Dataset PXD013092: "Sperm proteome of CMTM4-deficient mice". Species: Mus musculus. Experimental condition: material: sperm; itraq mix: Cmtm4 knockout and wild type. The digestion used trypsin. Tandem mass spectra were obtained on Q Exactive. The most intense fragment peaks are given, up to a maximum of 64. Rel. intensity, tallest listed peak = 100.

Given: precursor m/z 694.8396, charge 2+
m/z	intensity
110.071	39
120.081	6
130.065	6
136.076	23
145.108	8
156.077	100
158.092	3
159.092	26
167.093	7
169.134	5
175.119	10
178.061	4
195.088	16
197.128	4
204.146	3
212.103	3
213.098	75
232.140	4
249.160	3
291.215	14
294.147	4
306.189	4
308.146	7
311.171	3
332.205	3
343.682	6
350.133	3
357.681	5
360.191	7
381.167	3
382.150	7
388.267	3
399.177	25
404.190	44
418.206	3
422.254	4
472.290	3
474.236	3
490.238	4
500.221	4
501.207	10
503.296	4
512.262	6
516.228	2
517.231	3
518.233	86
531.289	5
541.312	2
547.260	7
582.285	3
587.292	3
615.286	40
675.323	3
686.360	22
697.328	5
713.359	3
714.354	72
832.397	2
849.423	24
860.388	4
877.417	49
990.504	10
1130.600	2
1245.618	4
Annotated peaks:
y1+ +H: 156.08
y2+ +G: 213.10
y3+ +W: 399.18
y4+ +I: 512.26
y5+ +Y: 675.32
b1+ +(itraq4)-S: 232.14
b3+ +GD: 404.19
b4+ +N: 518.23
b5+ +P: 615.29
b6+ +V: 714.35
b7+ +Y: 877.42
b8+ +I: 990.50
y2-H2O+: 195.09
y3-H2O+: 381.17
b4-H2O+: 500.22
b4-NH3+: 501.21
b6-NH3+: 697.33
b7-NH3+: 860.39
a1+: 204.15
a4+: 490.24
a5+: 587.29
a6+: 686.36
a7+: 849.42
int. PV-CO: 169.13
int. PV: 197.13
int. NP: 212.10
int. NPV: 311.17
int. PVY: 360.19
int. NPVY: 474.24
Imm-H: 110.07
Imm-Y: 136.08
Imm-W: 159.09
cleaved tag: 145.11
Top candidate: (itraq4)-SGDNPVYIWGH
P(correct): 99%
Molecular formula: C61[13C]3H89N16[15N]O18
Calculated mass: 1387.6642 Da
Bonds covered: 9 of 10
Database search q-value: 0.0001
Protein: Lysophosphatidylserine lipase ABHD12 (Abhd12, Q99LR1)
Organism: Mus musculus